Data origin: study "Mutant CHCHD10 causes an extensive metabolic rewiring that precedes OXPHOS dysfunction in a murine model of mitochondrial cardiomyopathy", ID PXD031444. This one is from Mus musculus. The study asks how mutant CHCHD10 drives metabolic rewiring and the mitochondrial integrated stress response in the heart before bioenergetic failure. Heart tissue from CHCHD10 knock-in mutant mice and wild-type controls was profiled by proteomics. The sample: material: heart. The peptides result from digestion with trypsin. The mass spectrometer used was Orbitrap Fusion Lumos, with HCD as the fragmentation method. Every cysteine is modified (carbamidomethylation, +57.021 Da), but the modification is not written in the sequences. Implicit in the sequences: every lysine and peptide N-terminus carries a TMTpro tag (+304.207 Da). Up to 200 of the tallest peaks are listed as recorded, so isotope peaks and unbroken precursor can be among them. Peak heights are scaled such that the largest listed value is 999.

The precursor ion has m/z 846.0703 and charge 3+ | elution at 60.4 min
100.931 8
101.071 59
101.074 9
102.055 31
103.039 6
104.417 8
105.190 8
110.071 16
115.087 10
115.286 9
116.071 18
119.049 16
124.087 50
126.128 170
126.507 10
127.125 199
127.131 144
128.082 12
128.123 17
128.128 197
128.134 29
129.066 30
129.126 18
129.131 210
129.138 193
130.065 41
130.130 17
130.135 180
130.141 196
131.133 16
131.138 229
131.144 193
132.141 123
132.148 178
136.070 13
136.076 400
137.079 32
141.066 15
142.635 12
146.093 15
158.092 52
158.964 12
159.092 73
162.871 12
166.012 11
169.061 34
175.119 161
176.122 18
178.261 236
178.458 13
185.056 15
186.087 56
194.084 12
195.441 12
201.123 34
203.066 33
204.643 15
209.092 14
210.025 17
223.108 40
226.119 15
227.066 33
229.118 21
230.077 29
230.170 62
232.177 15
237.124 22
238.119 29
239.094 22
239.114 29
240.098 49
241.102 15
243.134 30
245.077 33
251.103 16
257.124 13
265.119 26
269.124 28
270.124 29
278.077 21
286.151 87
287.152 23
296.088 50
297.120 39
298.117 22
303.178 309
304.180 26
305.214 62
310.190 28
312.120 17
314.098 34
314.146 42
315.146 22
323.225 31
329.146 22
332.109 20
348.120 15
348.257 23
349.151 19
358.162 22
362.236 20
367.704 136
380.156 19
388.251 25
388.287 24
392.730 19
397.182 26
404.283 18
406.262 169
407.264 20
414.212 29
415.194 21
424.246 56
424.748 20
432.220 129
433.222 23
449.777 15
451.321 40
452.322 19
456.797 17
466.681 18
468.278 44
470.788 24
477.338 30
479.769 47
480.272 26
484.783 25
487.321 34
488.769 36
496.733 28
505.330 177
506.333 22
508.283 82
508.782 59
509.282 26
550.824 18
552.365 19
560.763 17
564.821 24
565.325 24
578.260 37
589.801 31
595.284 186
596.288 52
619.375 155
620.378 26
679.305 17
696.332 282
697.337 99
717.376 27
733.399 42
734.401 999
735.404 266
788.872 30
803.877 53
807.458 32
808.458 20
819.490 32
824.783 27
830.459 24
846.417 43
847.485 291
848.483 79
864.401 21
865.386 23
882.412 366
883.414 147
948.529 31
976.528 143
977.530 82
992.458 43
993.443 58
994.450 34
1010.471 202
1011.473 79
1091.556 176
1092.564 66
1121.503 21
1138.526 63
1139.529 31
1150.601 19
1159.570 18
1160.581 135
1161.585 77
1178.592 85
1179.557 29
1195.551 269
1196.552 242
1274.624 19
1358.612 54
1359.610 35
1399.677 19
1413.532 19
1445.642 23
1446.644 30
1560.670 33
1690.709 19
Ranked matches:
#1 TVNDLEDSYGQQWTYEQR	very high, 99%
Error: +2.1 ppm | Share of listed intensity explained: 76% | Bond coverage: 16 of 17 | Protein match: Sodium/potassium-transporting ATPase subunit alpha-3 (Atp1a3, Q6PIC6) | Protein positions: 884-901 | Organism: Mus musculus | Neutral mass: 2535.189 Da | Order taken from the database: L5-E6
Fragment matches: 734.401 b4, 136.076 immonium Y, 882.412 y6, 303.178 y2, 696.332 y5, 1195.551 y9, 735.404 b4 iso1, 1196.552 y9 iso1, 131.138 reporter ion, 129.131 reporter ion, 1010.471 y7, 127.125 reporter ion, 128.128 reporter ion, 130.141 reporter ion, 131.144 reporter ion, 129.138 reporter ion, 595.284 y4, 130.135 reporter ion, 132.148 reporter ion, 505.330 b2, 1091.556 b7, 126.128 reporter ion, 406.262 b1, 175.119 y1, 619.375 b3, 883.414 y6 iso1, 127.131 reporter ion, 976.528 b6, 1160.581 b8-H2O, 432.220 y3, 132.141 reporter ion, 697.337 y5 iso1, 286.151 y2-NH3, 1178.592 b8, 977.530 b6 iso1, 1011.473 y7 iso1, 1161.585 b8-H2O iso1, 159.092 immonium W, 1092.564 b7 iso1, 1138.526 y8, 305.214 tag ion, 101.071 immonium Q, 993.443 y7-NH3, 186.087 internal GQ, 1358.612 y10, 158.092 y1-NH3, 596.288 y4 iso1, 992.458 y7-H2O, 314.146 internal GQQ, 223.108 internal SY-CO, 578.260 y4-NH3, 1359.610 y10 iso1, 314.098 internal EDS-H2O, 487.321 b2-H2O, 994.450 y7-NH3 iso1, 201.123 internal DL-CO, 245.077 internal ED, 227.066 internal ED-H2O, 203.066 internal DS, 1560.670 y12, 137.079 immonium Y iso1, 1139.529 y8 iso1, 102.055 immonium E, 948.529 a6, 243.134 internal LE, 477.338 a2, 1446.644 y11 iso1, 128.134 reporter ion, 230.077 internal ND, 414.212 y3-H2O, 496.733 y7-H2O++, 717.376 b4-NH3, 620.378 b3 iso1, 304.180 y2 iso1, 265.119 internal TY, 830.459 b5-NH3, 433.222 y3 iso1, 1445.642 y11, 287.152 internal QW-CO, 865.386 y6-NH3, 358.162 internal DLE, 506.333 b2 iso1, 315.146 internal QW, 237.124 internal TY-CO, 329.146 internal VND, 415.194 y3-NH3, 1121.503 y8-NH3, 864.401 y6-H2O, 229.118 internal DL, 332.109 internal EDS, 407.264 b1 iso1, 349.151 internal YGQ, 176.122 y1 iso1, 129.126 reporter ion, 128.123 reporter ion, 679.305 y5-NH3, 560.763 y8-H2O++, 130.130 reporter ion, 131.133 reporter ion, 251.103 internal SY, 185.056 internal DS-H2O, 257.124 internal QQ